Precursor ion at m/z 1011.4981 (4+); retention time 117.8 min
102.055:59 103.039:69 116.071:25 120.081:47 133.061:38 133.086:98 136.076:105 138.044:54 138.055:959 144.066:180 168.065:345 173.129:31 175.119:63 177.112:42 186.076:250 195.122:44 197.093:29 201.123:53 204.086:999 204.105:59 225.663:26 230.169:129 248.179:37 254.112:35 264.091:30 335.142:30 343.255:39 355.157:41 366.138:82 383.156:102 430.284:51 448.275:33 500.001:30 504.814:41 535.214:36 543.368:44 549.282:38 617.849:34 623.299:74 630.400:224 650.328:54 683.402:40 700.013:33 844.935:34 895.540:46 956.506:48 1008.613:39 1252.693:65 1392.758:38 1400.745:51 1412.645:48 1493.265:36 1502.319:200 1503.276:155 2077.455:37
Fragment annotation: {"175.119": "y(1)", "549.282": "y(4)", "650.328": "y(5)", "343.255": "b(1)", "430.284": "b(2)", "543.368": "b(3)", "630.400": "b(4)", "895.540": "b(7)", "1008.613": "b(8)", "1252.693": "b(10)", "138.055": "ox HexNAc fragment", "144.066": "ox HexNAc fragment", "168.065": "ox HexNAc-2H2O", "186.076": "ox HexNAc-H2O", "204.086": "ox HexNAc", "366.138": "ox HexHexNAc", "1400.745": "Y0++", "1502.319": "Y1++", "173.129": "internal SL-CO", "201.123": "internal SL", "623.299": "internal PPAIED", "102.055": "imm. E", "230.169": "cleaved tag"}
Putative peptide: [TMT6plex]-LSLSPPAIEDLLLSSNASLTC[Carbamidomethyl]TLR plus an N-glycan near 1241 Da; its composition is open, taking the precursor as the M+1 isotope peak
Conf.: 90%
Precursor neutral mass: 4041.963 Da

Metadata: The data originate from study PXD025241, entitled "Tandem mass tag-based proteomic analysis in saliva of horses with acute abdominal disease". The origin of the sample is Equus caballus. Sample conditions: material: saliva; mixed conditions: acute abdominal disease and healthy horses with pooled internal standard. The proteins underwent trypsin digestion. Source instrument: Q Exactive Plus.